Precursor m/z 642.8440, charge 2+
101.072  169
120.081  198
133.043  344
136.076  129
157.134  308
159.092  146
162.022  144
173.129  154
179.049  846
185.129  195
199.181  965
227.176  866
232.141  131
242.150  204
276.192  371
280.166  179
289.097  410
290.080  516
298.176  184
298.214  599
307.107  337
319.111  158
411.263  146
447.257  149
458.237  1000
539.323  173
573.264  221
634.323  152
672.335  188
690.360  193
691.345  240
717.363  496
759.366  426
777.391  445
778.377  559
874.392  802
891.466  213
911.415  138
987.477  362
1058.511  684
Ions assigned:
232.141	y2 +GR
458.237	y4 +PE
573.264	y5 +D
672.335	y6 +V
759.366	y7 +S
874.392	y8 +D
987.477	y9 +L
1058.511	y10 +A
227.176	b2 +LL
298.214	b3 +A
199.181	a2
157.134	internal-LA-CO
185.129	internal-LA
Matches:
#1 LLALDSVDPEGR (confidence 0.99)
Mods: none
Chemical formula: C55H93N15O20
Monoisotopic mass: 1283.6721 Da
Precursor mass error: +1.0 ppm
Backbone bonds with an ion: 8 of 11
Source protein: BAG family molecular chaperone regulator 3 (BAG3, O95817)
Position in protein: 462-473
Neutral mass: 1283.673 Da
Residues the ladder does not order: P9-E10, G11-R12

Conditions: The sample was obtained from Homo sapiens. Cleaved with trypsin. MS/MS on Q Exactive, fragmentation by HCD.